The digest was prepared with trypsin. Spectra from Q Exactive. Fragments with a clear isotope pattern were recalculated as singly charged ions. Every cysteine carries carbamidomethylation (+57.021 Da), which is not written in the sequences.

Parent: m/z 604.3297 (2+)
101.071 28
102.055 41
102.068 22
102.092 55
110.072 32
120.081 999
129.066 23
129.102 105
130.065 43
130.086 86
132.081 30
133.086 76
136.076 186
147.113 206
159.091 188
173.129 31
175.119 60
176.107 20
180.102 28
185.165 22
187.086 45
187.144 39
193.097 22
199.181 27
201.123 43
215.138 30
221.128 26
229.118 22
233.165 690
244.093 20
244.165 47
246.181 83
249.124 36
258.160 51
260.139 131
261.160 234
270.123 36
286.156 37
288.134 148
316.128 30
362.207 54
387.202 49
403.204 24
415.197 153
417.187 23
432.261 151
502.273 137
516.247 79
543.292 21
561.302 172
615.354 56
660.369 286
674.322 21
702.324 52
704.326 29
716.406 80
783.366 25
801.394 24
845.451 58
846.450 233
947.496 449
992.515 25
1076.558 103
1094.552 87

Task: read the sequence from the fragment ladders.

The neutral mass is 1206.645 Da for the 2+ precursor at m/z 604.3297.

The y ladder begins at 19.018 (water plus a proton) and is read from the C-terminus:
y1 147.113: +128.095 = K
y2 246.181: +99.068 = V
y3 432.261: +186.080 = W
y4 561.302: +129.041 = E
y5 660.369: +99.067 = V
y6 846.450: +186.081 = W
y7 947.496: +101.046 = T
Last y -> MH+ (whole peptide): 260.16 = a gap consistent with F + L/I

Starting from a proton (1.007), the b series reads from the N-terminus:
b2 261.160: +260.153 = a gap consistent with F + L/I
b3 362.207: +101.047 = T

So far the sequence reads [260.153]TWVEWVK, with masses in place of the unread parts.

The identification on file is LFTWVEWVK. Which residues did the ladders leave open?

LF weighs 260.152, for the gap of 260.153.
Calculated mass 1206.644 Da; observed 1206.645 Da.

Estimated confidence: 99%
Interpreted peaks: 120.081 (immonium F), 233.165 (a2), 947.496 (y7), 660.369 (y5), 261.160 (b2), 846.450 (y6), 147.113 (y1), 159.091 (immonium W), 561.302 (y4), 415.197 (internal-WVE), 432.261 (y3), 288.134 (internal-TW), 260.139 (internal-TW-CO), 129.102 (y1-H2O), 1076.558 (y8-H2O), 130.086 (y1-NH3), 246.181 (y2), 516.247 (internal-TWVE), 362.207 (b3), 258.160 (internal-WV-CO), 387.202 (internal-TWV), 201.123 (internal-VE-CO), 102.055 (immonium E), 286.156 (internal-WV), 249.124 (internal-FT), 270.123 (internal-TW-H2O), 316.128 (internal-EW), 221.128 (internal-FT-CO), 229.118 (internal-VE), 543.292 (y4-H2O)